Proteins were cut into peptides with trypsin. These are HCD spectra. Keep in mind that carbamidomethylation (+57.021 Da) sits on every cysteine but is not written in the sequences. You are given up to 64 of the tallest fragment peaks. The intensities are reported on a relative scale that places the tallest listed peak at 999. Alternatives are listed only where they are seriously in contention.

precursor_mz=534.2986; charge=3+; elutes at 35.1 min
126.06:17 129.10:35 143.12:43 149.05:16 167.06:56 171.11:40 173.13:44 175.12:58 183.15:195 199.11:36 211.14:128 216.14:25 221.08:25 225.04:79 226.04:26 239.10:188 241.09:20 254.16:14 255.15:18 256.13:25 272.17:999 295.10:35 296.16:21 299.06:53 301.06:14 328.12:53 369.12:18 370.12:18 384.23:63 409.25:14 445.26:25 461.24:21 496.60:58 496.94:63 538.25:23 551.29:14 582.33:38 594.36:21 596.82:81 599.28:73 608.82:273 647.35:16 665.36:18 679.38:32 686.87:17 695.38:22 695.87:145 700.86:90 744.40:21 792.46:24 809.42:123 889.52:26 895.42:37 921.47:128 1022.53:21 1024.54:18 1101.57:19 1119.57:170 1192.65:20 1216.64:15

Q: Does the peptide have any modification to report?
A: None to report.

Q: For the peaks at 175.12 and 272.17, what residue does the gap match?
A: The residue matching the gap of 97.05 is proline (P), residue mass 97.05.

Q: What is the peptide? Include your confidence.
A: LPPTPASKPLPDDPR - 99%

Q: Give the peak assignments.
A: 171.11 (int(PT-CO)), 175.12 (y1), 183.15 (a2), 199.11 (int(PT)), 211.14 (b2), 216.14 (int(SK)), 254.16 (y2-H2O), 255.15 (y2-NH3), 256.13 (int(PAS)), 272.17 (y2), 296.16 (int(PPT)), 328.12 (int(PDD)), 384.23 (int(PASK)), 409.25 (b4), 445.26 (b9++), 496.60 (y14+++), 496.94 (y14+++ isotope), 538.25 (int(PLPDD)), 582.33 (int(PTPASK)), 594.36 (int(PASKPL)), 596.82 (y11++), 599.28 (y5), 647.35 (y12++), 665.36 (b13++), 686.87 (y13-H2O++), 695.87 (y13++), 744.40 (y14++), 792.46 (b8), 809.42 (y7), 889.52 (b9), 1024.54 (y9)